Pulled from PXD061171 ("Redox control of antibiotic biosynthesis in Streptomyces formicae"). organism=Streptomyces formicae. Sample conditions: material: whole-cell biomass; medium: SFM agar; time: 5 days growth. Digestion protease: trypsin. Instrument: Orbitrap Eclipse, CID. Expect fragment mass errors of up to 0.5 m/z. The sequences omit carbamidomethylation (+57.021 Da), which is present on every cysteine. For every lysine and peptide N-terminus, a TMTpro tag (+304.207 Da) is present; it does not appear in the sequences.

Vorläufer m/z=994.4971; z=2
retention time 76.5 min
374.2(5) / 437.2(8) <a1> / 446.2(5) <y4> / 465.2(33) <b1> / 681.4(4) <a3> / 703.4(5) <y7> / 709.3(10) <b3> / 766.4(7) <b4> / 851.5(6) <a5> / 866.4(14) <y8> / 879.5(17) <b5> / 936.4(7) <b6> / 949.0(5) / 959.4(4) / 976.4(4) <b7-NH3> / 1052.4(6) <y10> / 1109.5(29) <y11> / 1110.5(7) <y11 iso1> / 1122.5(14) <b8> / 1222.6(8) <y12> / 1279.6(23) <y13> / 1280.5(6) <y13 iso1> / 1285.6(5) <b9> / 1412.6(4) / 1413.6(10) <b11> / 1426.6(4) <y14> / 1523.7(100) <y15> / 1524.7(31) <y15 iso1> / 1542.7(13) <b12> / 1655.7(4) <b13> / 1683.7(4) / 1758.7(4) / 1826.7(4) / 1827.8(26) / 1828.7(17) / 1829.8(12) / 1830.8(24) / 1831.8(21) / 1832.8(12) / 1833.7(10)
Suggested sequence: CPFGLGGEYGAELSAR [0.99]
Mods: only the fixed ones
Calculated mass: 1986.9794 Da
Precursor mass error: +0.1 ppm
Matched intensity: 72%
Bond coverage: 11 of 15
Taxon: Streptomyces formicae
Observed mass: 1986.980 Da
Residues whose order the peaks leave open: G7-E8, G10-A11, S14-R16